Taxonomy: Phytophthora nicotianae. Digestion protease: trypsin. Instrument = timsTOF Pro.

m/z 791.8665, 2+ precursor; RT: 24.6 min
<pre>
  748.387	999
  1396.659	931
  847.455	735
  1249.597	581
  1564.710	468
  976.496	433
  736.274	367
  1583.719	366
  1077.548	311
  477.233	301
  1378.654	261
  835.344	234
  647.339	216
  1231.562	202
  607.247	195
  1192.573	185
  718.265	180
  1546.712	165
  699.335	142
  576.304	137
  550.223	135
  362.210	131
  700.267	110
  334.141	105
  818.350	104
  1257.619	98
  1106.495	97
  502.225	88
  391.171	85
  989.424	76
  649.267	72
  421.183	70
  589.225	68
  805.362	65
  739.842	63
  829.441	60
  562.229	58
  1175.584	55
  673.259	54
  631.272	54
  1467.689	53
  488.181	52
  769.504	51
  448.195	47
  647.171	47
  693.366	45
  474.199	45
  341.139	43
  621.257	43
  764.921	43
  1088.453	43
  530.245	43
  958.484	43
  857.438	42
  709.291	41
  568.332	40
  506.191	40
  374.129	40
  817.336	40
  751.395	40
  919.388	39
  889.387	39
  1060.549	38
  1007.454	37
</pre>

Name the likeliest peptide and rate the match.
DAFGDTEVTAVDGTGK
Estimated probability: 99%

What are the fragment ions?
ion	m/z
y8	748.39
y14	1396.66
y9	847.46
y13	1249.60
y10	976.50
b7	736.27
y11	1077.55
y5	477.23
y14-18	1378.65
b8	835.34
y7	647.34
b6	607.25
y12	1192.57
b7-18	718.27
y6	576.30
y4	362.21
b3	334.14
b11	1106.50
b10-18	989.42
b6-18	589.23
y9-18	829.44
y15	1467.69
b5-18	488.18
y10-18	958.48
b5	506.19
b8-18	817.34

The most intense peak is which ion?
The ion at m/z 748.387 is y8, corresponding to the last 8 residues (TAVDGTGK), charge 1+.